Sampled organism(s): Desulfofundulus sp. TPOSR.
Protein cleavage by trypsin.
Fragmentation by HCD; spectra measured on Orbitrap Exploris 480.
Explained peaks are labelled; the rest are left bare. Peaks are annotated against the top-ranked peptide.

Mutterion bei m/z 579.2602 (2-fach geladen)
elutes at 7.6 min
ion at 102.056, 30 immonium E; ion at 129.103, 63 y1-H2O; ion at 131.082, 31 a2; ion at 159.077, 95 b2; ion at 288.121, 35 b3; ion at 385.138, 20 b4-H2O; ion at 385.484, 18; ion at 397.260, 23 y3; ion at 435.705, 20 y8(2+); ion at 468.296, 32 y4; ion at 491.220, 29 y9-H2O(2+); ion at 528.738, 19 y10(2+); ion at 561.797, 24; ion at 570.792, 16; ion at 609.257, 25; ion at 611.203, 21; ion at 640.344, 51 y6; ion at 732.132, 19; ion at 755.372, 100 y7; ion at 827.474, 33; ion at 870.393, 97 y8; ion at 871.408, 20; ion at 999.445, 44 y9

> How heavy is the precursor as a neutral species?
It is 1156.506 Da, since (m/z − 1.00728) × 2 gives that value.

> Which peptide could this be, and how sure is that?
TGEDN[Deamidated]GDAHLK (very high, 99%)

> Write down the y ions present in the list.
y3, y4, y6, y7, y8, y9 and y10.

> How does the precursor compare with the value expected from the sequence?
The deviation from the calculated m/z of 579.2571 is +5.4 ppm.

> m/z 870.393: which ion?
m/z 870.393 is y8: the last 8 residues (DNGDAHLK), charge 1+.